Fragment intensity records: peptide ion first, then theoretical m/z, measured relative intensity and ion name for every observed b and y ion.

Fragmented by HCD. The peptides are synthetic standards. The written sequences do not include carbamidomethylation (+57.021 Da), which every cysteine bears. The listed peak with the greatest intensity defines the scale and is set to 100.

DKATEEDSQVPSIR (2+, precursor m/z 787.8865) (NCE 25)
pic 175.119 intensité 14 "y1+"
pic 244.129 intensité 21 "b2+"
pic 315.166 intensité 21 "b3+"
pic 416.214 intensité 14 "b4+"
pic 472.288 intensité 100 "y4+"
pic 545.257 intensité 14 "b5+"
pic 571.356 intensité 14 "y5+"
pic 674.299 intensité 7 "b6+"
pic 730.373 intensité 29 "y13++"
pic 786.447 intensité 29 "y7+"
pic 789.326 intensité 21 "b7+"
pic 901.474 intensité 21 "y8+"
pic 1030.516 intensité 21 "y9+"
pic 1103.485 intensité 36 "b10+"
pic 1159.559 intensité 21 "y10+"
pic 1260.607 intensité 21 "y11+"
pic 1331.644 intensité 21 "y12+"

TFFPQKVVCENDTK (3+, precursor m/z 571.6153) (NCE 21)
pic 248.160 intensité 5 "y2+"
pic 249.123 intensité 33 "b2+"
pic 396.192 intensité 10 "b3+"
pic 424.737 intensité 1 "b7++"
pic 606.273 intensité 1 "y5+"
pic 610.801 intensité 1 "y10++"
pic 659.327 intensité 79 "y11++"
pic 732.861 intensité 100 "y12++"
pic 766.304 intensité 6 "y6+"
pic 806.395 intensité 3 "y13++"
pic 848.466 intensité 2 "b7+"
pic 865.372 intensité 2 "y7+"

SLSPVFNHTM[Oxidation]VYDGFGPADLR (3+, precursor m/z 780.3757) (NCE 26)
pic 175.119 intensité 9 "y1+"
pic 201.123 intensité 76 "b2+"
pic 286.164 intensité 11 "y5++"
pic 288.155 intensité 35 "b3+"
pic 288.203 intensité 45 "y2+"
pic 314.674 intensité 8 "y6++"
pic 388.208 intensité 9 "y7++"
pic 403.230 intensité 4 "y3+"
pic 416.719 intensité 2 "y8++"
pic 474.267 intensité 4 "y4+"
pic 484.277 intensité 4 "b5+"
pic 555.764 intensité 4 "y10++"
pic 571.320 intensité 28 "y5+"
pic 628.341 intensité 68 "y6+"
pic 775.410 intensité 32 "y7+"
pic 797.870 intensité 4 "y14++"
pic 832.431 intensité 51 "y8+"
pic 854.891 intensité 15 "y15++"
pic 882.447 intensité 8 "b8+"
pic 928.425 intensité 24 "y16++"
pic 947.458 intensité 44 "y9+"
pic 977.959 intensité 20 "y17++"
pic 1026.486 intensité 100 "y18++"
pic 1070.002 intensité 84 "y19++"
pic 1110.521 intensité 19 "y10+"
pic 1209.590 intensité 6 "y11+"
pic 1356.625 intensité 4 "y12+"

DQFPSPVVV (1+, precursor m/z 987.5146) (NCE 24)
pic 217.155 intensité 2 "y2+"
pic 244.093 intensité 5 "b2+"
pic 391.161 intensité 12 "b3+"
pic 413.276 intensité 30 "y4+"
pic 488.214 intensité 3 "b4+"
pic 575.246 intensité 9 "b5+"
pic 597.361 intensité 100 "y6+"
pic 672.299 intensité 2 "b6+"
pic 744.429 intensité 25 "y7+"
pic 771.367 intensité 42 "b7+"
pic 870.436 intensité 48 "b8+"
pic 872.488 intensité 1 "y8+"

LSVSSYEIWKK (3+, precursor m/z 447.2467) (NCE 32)
pic 147.113 intensité 26 "y1+"
pic 201.123 intensité 37 "b2+"
pic 275.208 intensité 40 "y2+"
pic 287.689 intensité 3 "y4++"
pic 433.742 intensité 17 "y6++"
pic 461.287 intensité 60 "y3+"
pic 477.258 intensité 25 "y7++"
pic 520.774 intensité 60 "y8++"
pic 570.308 intensité 14 "y9++"
pic 574.371 intensité 38 "y4+"
pic 613.824 intensité 13 "y10++"
pic 703.414 intensité 39 "y5+"
pic 866.477 intensité 32 "y6+"
pic 953.509 intensité 40 "y7+"
pic 1040.541 intensité 100 "y8+"